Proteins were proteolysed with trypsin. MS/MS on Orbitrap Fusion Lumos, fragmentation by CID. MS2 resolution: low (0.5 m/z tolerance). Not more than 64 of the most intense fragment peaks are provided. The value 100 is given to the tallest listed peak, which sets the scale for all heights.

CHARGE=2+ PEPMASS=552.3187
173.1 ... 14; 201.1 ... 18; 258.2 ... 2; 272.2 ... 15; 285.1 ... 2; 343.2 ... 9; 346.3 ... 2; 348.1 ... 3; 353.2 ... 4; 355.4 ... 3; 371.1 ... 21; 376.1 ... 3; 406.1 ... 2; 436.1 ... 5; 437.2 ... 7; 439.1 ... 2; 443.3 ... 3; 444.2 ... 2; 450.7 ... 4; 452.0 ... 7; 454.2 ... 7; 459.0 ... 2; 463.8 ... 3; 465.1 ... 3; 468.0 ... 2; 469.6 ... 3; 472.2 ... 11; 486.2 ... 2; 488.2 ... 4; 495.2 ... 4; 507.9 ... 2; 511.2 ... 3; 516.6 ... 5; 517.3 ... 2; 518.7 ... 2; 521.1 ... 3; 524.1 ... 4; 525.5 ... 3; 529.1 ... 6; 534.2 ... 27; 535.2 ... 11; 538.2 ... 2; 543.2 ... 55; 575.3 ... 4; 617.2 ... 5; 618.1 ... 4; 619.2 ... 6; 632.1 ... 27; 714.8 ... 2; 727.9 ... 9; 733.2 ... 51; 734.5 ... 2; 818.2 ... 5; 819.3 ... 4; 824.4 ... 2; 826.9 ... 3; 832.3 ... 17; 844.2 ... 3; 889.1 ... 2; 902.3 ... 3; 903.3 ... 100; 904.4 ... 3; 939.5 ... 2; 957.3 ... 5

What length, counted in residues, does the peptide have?
Peptide length = 11 residues.

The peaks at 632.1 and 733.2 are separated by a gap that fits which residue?
A gap of 101.1 fits threonine (T), residue mass 101.0.

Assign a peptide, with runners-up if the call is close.
- TVAVTGSEVLK 99%

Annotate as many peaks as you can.
903.3	y9+
543.2	precursor-H2O++
733.2	y7+
632.1	y6+
371.1	b4+
201.1	b2+
832.3	y8+
272.2	b3+
173.1	a2+
472.2	b5+
343.2	a4+
454.2	b5-H2O+
529.1	b6+
957.3	b10+
488.2	y4+
353.2	b4-H2O+
575.3	y5+
511.2	b6-H2O+
904.4	y9+ M+1
844.2	b9+
939.5	b10-H2O+